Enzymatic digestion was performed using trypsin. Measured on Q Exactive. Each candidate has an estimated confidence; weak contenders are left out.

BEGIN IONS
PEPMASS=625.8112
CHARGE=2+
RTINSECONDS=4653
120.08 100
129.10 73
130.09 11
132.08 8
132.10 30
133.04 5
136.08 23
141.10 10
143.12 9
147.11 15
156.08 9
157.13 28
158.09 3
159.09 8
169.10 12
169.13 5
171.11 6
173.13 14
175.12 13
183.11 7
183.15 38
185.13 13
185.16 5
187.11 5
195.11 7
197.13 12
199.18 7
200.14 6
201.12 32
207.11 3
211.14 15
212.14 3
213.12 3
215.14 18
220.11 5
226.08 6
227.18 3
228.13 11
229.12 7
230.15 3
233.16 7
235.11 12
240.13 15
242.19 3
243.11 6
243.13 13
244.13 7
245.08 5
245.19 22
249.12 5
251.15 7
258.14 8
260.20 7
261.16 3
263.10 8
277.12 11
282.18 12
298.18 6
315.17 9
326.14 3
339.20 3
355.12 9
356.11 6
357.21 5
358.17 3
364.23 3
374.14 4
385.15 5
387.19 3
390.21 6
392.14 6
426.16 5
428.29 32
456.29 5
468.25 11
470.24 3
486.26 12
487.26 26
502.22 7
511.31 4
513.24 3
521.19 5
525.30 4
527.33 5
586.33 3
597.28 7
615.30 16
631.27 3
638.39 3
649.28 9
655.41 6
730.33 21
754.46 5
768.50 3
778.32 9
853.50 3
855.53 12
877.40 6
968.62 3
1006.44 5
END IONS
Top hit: DLKEEDFELL [99%]
Modifications: none; Calculated mass: 1249.6078 Da; Precursor mass error: +0.0 ppm; Matched intensity: 29%; Observed mass: 1249.608 Da; Specificity: one end was not made by the enzyme; Order taken from the database: D1-L2
Peak labels: 120.08 = F immonium; 132.10 = y1; 201.12 = a2; 227.18 = y2-H2O; 229.12 = b2; 245.19 = y2; 339.20 = b3-H2O; 357.21 = b3; 374.14 = internal EDF-H2O; 387.19 = internal KEE; 392.14 = internal EDF; 468.25 = b4-H2O; 486.26 = b4; 502.22 = internal KEED; 521.19 = internal EEDF; 615.30 = b5; 730.33 = b6; 877.40 = b7; 1006.44 = b8